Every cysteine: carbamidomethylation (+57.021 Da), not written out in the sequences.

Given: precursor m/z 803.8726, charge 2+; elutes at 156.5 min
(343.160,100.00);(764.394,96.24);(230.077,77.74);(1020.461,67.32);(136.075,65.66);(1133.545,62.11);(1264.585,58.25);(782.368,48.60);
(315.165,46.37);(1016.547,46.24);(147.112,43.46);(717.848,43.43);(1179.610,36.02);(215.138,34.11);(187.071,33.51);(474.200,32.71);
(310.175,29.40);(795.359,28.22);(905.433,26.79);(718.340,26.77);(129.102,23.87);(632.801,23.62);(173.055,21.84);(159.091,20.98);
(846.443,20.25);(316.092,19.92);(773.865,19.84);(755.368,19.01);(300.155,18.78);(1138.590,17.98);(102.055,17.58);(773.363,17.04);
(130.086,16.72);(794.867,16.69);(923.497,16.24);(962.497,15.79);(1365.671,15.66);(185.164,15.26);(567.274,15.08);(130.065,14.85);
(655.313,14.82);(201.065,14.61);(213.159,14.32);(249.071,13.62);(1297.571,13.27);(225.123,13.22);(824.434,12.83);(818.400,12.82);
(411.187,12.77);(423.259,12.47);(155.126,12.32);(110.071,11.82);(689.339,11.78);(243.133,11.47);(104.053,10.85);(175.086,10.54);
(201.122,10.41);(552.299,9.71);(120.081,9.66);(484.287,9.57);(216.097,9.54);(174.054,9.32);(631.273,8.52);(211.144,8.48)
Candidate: [+43.0058]-EGLMLDSHEELYK
How sure: high
Modified residues: carbamylation on the N-terminus
Chemical formula: C69H107N17O25S
Intensity explained: 58%
Cleavages seen: 11 of 12
Neutral mass: 1605.731 Da
Order not fixed by the main ion series: H8-E9
Marked peaks:
102.055,E immonium
104.053,M immonium
110.071,H immonium
129.102,y1-H2O
130.086,y1-NH3
136.075,Y immonium
147.112,y1
173.055,b1
215.138,internal EL-CO
225.123,internal EL-H2O
230.077,b2
243.133,internal EL
310.175,y2
315.165,a3
343.160,b3
423.259,y3
474.200,b4
552.299,y4
567.274,y9²⁺
632.801,y10²⁺
689.339,y11²⁺
717.848,y12²⁺
794.867,precursor-H2O²⁺
795.359,precursor-NH3²⁺
818.400,y6
905.433,y7
1020.461,y8
1133.545,y9
1264.585,y10
1297.571,b11

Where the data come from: The material is from Homo sapiens. Recorded for this sample: material: cells; strain: 143B.TK- and its rho0 derivative (mixed); method: SILAC labelling, Q Exactive; silac mix: rho0 cells versus parental 143B.TK- cells; fraction: pH 4. Proteins were proteolysed with trypsin. The technique used to fragment the peptides was HCD.